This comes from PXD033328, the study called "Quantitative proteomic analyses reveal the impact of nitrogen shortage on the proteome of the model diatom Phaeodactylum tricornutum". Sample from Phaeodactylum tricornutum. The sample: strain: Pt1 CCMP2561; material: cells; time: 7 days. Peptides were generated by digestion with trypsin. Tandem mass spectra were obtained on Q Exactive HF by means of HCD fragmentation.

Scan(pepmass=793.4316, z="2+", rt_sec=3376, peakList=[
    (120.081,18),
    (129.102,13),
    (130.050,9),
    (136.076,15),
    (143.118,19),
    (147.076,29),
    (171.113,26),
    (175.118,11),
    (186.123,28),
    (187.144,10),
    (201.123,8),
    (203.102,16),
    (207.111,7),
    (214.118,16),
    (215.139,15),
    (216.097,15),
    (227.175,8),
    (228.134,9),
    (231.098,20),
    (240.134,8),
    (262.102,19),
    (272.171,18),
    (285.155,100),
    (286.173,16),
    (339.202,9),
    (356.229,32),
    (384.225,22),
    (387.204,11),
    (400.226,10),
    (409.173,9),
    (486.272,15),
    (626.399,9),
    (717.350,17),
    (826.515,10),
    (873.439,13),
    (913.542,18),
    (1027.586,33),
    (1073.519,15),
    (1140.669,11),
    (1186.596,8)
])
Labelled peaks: 175.12 = y_1; 203.10 = a_2; 231.10 = b_2; 272.17 = y_2; 339.20 = int. LQP; 400.23 = y_3; 626.40 = y_5; 826.52 = y_7; 913.54 = y_8; 1027.59 = y_9; 1140.67 = y_10
Peptide: TETNINSSILLQPR
Confidence in the match: 0.99
Mods: none
Molecular formula: C67H116N20O24
Calculated mass: 1584.8471 Da
Backbone bonds with an ion: 9 of 13
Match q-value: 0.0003
From protein: Uncharacterized protein (PTTT1_LOCUS28836, A0A8J9T815)
Organism: Phaeodactylum tricornutum